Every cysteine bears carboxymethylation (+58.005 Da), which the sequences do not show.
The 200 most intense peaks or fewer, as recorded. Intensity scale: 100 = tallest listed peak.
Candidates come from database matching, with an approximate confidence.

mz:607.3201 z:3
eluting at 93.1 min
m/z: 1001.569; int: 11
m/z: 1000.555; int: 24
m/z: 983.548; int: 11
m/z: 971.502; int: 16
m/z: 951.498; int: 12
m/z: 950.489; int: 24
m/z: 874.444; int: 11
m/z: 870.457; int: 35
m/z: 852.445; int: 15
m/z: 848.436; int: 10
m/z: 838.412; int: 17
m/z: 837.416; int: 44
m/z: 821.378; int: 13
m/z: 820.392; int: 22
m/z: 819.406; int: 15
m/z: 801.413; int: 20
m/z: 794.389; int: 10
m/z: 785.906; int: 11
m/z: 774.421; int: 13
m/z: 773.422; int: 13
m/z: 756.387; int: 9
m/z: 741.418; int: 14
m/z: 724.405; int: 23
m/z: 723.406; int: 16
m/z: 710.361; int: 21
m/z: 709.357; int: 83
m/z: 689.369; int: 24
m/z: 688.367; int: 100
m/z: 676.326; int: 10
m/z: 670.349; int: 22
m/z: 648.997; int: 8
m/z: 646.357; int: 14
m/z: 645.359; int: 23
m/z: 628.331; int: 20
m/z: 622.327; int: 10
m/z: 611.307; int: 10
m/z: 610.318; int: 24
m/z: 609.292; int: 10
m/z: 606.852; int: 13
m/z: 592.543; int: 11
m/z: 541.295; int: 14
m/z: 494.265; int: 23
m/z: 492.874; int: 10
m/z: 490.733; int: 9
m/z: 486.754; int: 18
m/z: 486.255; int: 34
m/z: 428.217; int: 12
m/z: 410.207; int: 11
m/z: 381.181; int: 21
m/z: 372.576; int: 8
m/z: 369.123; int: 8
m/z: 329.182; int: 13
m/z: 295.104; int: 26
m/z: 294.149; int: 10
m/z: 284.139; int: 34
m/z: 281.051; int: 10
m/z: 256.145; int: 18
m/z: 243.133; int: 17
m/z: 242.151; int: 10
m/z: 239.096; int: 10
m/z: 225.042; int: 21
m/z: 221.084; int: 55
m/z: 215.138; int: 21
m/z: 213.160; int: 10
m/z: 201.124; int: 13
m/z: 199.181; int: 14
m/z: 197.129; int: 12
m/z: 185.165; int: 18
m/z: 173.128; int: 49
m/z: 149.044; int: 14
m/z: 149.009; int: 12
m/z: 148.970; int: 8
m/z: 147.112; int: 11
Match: TVQGLEIELQSQLSM(ox)K
Match probability: 99%
Formula: C77H134N20O28S; Monoisotopic mass: 1818.9397 Da; Matched intensity: 45%; Bonds covered: 12 of 15; Organism: Sus scrofa; Neutral mass: 1818.938 Da; Residues the ladder does not order: T1-V2, G4-E6
Annotation: 147.112 y1, 173.128 a2, 201.124 b2, 215.138 int(LE-CO), 242.151 int(LQ), 243.133 int(LE), 294.149 y2, 329.182 b3, 381.181 y3, 410.207 y7-H2O++, 428.217 int(QGLE), 494.265 y4, 610.318 b6-H2O, 611.307 b6-NH3, 622.327 y5, 628.331 b6, 645.359 y6-CH4SO, 646.357 y6-CH4SO isotope, 709.357 y6, 710.361 y6 isotope, 723.406 b7-H2O, 741.418 b7, 801.413 y14-H2O++, 819.406 y7-H2O, 820.392 y7-NH3, 837.416 y7, 838.412 y7 isotope, 852.445 b8-H2O, 870.457 b8, 983.548 b9

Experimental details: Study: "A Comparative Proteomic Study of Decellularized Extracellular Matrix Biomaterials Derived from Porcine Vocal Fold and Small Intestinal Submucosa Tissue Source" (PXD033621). Organism of origin: Sus scrofa. Sample details: material: vocal fold; treatment: native (not decellularized). Proteins were subjected to digestion with trypsin. Acquisition was done on Orbitrap Fusion.